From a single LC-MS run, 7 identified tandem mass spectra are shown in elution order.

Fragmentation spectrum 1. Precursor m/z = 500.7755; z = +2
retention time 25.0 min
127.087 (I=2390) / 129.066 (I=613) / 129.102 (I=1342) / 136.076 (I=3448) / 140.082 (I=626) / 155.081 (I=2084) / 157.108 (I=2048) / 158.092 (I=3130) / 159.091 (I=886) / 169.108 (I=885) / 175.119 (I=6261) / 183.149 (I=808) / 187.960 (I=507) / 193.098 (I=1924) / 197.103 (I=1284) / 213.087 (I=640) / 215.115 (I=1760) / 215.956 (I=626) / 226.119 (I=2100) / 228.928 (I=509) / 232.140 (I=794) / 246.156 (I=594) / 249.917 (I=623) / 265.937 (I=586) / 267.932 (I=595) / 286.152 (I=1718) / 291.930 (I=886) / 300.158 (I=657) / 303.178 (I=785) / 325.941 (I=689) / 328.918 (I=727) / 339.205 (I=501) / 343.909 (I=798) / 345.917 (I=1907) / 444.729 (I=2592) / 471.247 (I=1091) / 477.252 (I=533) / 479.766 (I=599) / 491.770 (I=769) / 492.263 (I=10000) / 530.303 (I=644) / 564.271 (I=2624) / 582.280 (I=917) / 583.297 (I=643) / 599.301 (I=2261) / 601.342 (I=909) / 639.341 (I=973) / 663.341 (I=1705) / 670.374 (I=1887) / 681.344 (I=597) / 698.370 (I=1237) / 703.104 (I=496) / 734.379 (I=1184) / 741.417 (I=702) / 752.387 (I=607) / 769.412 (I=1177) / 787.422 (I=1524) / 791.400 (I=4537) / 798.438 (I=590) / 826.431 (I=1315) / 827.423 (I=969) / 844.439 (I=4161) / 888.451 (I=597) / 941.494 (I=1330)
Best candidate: RGWAQVAGR, probability 99%
Bond coverage: 8 of 8 | Order not fixed by the main ion series: none
Identified fragments: 175.119 is y_1; 232.140 is y_2; 303.178 is y_3; 530.303 is y_5; 601.342 is y_6; 787.422 is y_7; 844.439 is y_8; 471.247 is b_4; 599.301 is b_5; 300.158 is b_5²⁺; 698.370 is b_6; 769.412 is b_7; 826.431 is b_8; 157.108 is y_1-H2O; 158.092 is y_1-NH3; 215.115 is y_2-NH3; 286.152 is y_3-NH3; 827.423 is y_8-NH3; 197.103 is b_2-NH3; 582.280 is b_5-NH3; 681.344 is b_6-NH3; 752.387 is b_7-NH3; 670.374 is a_6; 741.417 is a_7; 798.438 is a_8; 491.770 is precursor-H2O²⁺; 492.263 is precursor-NH3²⁺; 129.066 is int. AG; 159.091 is imm(W)

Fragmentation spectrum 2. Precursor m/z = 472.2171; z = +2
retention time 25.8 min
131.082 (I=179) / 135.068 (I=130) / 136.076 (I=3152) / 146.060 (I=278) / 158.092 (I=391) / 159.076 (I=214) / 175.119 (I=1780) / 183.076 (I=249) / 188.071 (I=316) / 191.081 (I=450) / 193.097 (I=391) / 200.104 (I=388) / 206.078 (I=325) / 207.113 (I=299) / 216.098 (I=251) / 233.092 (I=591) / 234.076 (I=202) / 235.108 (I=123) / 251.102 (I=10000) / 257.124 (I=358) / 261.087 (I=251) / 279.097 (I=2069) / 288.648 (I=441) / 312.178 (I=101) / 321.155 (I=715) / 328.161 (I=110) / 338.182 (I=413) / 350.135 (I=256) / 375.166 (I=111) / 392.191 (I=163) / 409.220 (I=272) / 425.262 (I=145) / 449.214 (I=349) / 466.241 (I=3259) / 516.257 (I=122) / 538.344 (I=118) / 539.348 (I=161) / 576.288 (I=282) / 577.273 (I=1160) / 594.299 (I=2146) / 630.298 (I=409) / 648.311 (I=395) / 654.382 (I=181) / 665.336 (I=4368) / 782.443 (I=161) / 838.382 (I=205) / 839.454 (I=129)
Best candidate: DYAQGAYR, probability 99%
Bond coverage: 6 of 7 | Order not fixed by the main ion series: D1-Y2
Identified fragments: 175.119 is y_1; 338.182 is y_2; 409.220 is y_3; 466.241 is y_4; 594.299 is y_5; 665.336 is y_6; 279.097 is b_2; 350.135 is b_3; 158.092 is y_1-NH3; 321.155 is y_2-NH3; 392.191 is y_3-NH3; 449.214 is y_4-NH3; 577.273 is y_5-NH3; 648.311 is y_6-NH3; 261.087 is b_2-H2O; 251.102 is a_2; 200.104 is int. AQ; 207.113 is int. YA-CO; 235.108 is int. YA; 257.124 is int. AQG; 328.161 is int. AQGA; 136.076 is imm(Y)

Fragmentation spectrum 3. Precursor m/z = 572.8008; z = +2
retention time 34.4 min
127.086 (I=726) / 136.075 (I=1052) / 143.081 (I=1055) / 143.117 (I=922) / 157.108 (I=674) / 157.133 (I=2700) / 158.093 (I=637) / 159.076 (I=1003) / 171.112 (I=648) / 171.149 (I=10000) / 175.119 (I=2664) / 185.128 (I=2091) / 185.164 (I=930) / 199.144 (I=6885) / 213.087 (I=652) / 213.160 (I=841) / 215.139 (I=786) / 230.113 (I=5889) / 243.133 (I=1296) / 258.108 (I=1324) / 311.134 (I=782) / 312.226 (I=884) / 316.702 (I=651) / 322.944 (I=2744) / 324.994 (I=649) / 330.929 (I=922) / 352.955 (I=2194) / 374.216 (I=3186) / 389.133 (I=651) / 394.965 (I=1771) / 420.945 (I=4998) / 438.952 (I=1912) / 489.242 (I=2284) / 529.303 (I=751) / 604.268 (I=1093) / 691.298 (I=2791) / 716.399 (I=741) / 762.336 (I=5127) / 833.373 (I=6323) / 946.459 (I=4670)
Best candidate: VVLAASDDAAGR, probability 99%
Bond coverage: 8 of 11 | Order not fixed by the main ion series: A9-G11
Identified fragments: 175.119 is y_1; 374.216 is y_4; 489.242 is y_5; 604.268 is y_6; 691.298 is y_7; 762.336 is y_8; 833.373 is y_9; 946.459 is y_10; 199.144 is b_2; 312.226 is b_3; 157.108 is y_1-H2O; 158.093 is y_1-NH3; 171.149 is a_2; 143.081 is int. AA; 157.133 is int. LA-CO; 159.076 is int. AS; 185.128 is int. LA; 185.164 is int. VL-CO; 213.160 is int. VL; 230.113 is int. AAS; 258.108 is int. DAA

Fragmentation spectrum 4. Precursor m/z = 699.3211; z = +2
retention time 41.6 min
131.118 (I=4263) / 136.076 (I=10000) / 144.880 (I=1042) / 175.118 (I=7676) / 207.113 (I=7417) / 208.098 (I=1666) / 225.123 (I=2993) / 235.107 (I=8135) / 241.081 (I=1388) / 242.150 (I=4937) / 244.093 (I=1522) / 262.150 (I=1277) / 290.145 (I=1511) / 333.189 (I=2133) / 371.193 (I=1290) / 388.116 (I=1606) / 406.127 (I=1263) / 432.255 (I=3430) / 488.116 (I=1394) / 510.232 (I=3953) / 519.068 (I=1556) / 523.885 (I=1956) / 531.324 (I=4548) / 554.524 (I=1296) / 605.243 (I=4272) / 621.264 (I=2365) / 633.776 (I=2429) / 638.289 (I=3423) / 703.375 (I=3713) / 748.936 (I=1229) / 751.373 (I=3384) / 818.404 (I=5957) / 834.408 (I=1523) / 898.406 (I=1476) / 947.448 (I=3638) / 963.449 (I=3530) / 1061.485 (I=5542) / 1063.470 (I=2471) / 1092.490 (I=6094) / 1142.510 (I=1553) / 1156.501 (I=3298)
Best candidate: LQEEM[+15.9949]LQGYDR, probability 99%
Bond coverage: 8 of 10 | Order not fixed by the main ion series: L1-Q2, G8-Y9
Identified fragments: 175.118 is y_1; 290.145 is y_2; 510.232 is y_4; 638.289 is y_5; 751.373 is y_6; 898.406 is y_7; 1156.501 is y_9; 242.150 is b_2; 371.193 is b_3; 621.264 is y_5-NH3; 834.408 is y_7-CH4SO; 963.449 is y_8-CH4SO; 1092.490 is y_9-CH4SO; 633.776 is y_10-H2O²⁺; 225.123 is b_2-NH3; 388.116 is int. EEM[+15.9949]-H2O; 406.127 is int. EEM[+15.9949]; 136.076 is imm(Y)
Likely also present: YAVNEDGDVVASR (2+), giving 235.107 is b_2; 262.150 is y_2; 333.189 is y_3; 432.255 is y_4; 531.324 is y_5; 703.375 is y_7; 818.404 is y_8; 947.448 is y_9; 1061.485 is y_10

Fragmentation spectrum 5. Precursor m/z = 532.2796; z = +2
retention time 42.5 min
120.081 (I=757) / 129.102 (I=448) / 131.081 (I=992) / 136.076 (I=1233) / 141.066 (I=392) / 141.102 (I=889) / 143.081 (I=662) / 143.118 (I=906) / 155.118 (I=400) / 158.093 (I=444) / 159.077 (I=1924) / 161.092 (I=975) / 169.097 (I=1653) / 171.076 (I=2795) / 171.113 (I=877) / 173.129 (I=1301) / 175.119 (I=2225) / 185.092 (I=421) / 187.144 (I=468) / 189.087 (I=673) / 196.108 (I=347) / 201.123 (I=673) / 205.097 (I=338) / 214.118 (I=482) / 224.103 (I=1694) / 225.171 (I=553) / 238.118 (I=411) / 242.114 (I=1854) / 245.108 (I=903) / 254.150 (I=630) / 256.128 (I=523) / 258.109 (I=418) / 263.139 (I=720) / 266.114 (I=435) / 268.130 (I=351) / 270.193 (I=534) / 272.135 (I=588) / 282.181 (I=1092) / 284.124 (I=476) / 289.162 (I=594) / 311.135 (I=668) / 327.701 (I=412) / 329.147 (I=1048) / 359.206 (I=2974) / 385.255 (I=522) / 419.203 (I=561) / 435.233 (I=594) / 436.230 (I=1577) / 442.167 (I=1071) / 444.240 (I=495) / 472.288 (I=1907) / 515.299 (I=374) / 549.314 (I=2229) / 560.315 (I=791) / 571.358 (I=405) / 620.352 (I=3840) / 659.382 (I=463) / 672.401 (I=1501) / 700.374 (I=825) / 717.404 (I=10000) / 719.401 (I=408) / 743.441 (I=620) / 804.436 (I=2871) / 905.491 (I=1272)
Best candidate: ASTSPALFNR, probability 99%
Bond coverage: 8 of 9 | Order not fixed by the main ion series: A1-S2
Identified fragments: 175.119 is y_1; 289.162 is y_2; 436.230 is y_3; 549.314 is y_4; 620.352 is y_5; 717.404 is y_6; 359.206 is y_6²⁺; 804.436 is y_7; 905.491 is y_8; 159.077 is b_2; 158.093 is y_1-NH3; 272.135 is y_2-NH3; 419.203 is y_3-NH3; 700.374 is y_6-NH3; 444.240 is y_8-H2O²⁺; 141.066 is b_2-H2O; 242.114 is b_3-H2O; 329.147 is b_4-H2O; 131.081 is a_2; 141.102 is int. PA-CO; 161.092 is int. ST-CO; 169.097 is int. PA; 171.076 is int. ST-H2O; 185.092 is int. SP; 189.087 is int. ST; 238.118 is int. SPA-H2O; 256.128 is int. SPA; 282.181 is int. PAL; 120.081 is imm(F)

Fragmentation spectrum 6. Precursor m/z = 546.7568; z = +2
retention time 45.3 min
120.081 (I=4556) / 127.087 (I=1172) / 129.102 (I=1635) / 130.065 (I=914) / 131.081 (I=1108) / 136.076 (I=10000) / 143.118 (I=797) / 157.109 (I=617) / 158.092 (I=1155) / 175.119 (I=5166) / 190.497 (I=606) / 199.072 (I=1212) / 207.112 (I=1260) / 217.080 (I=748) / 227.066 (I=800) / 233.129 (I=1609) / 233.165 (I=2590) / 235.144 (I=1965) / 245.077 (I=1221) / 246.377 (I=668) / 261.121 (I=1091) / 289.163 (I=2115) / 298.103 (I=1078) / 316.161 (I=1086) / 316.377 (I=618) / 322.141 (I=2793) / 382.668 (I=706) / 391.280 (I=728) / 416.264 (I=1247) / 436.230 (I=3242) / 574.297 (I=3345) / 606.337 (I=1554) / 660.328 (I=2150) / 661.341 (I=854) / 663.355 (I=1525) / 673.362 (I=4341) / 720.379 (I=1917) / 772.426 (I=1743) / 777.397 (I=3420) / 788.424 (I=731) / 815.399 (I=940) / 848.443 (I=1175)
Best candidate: EDAGGGGLFGGR, probability 99%
Bond coverage: 8 of 11 | Order not fixed by the main ion series: E1-D2, G7-L8
Identified fragments: 175.119 is y_1; 289.163 is y_3; 436.230 is y_4; 606.337 is y_6; 663.355 is y_7; 720.379 is y_8; 777.397 is y_9; 848.443 is y_10; 245.077 is b_2; 157.109 is y_1-H2O; 158.092 is y_1-NH3; 227.066 is b_2-H2O; 298.103 is b_3-H2O; 217.080 is a_2; 120.081 is imm(F)

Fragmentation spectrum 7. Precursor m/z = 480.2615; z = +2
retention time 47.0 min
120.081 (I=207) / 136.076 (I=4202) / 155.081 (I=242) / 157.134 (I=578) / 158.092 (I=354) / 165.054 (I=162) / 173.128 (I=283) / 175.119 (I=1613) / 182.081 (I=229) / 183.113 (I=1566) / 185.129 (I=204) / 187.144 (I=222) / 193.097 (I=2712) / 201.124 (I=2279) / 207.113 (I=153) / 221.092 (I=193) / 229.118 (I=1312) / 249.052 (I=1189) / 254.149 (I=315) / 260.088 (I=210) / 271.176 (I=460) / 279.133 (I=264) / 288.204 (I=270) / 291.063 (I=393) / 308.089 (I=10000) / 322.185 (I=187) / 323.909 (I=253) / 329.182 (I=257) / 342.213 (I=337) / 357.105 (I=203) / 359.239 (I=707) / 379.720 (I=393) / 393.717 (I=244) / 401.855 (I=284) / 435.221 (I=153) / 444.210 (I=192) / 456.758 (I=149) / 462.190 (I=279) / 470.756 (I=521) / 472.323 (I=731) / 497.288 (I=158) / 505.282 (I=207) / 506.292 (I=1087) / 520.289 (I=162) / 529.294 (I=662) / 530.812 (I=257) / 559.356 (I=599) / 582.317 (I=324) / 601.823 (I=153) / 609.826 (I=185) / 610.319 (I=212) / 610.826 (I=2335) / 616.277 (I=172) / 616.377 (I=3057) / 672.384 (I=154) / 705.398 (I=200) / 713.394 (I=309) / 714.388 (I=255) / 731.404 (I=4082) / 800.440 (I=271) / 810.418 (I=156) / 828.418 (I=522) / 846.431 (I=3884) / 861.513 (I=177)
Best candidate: LDDGSLAIR, probability 99%
Bond coverage: 8 of 8 | Order not fixed by the main ion series: none
Identified fragments: 175.119 is y_1; 288.204 is y_2; 359.239 is y_3; 472.323 is y_4; 559.356 is y_5; 616.377 is y_6; 731.404 is y_7; 846.431 is y_8; 229.118 is b_2; 158.092 is y_1-NH3; 271.176 is y_2-NH3; 342.213 is y_3-NH3; 713.394 is y_7-H2O; 828.418 is y_8-H2O; 201.124 is a_2; 260.088 is int. DGS; 329.182 is int. GSLA

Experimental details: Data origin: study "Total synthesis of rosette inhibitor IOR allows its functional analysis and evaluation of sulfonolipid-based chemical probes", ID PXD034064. The digesting enzyme was trypsin.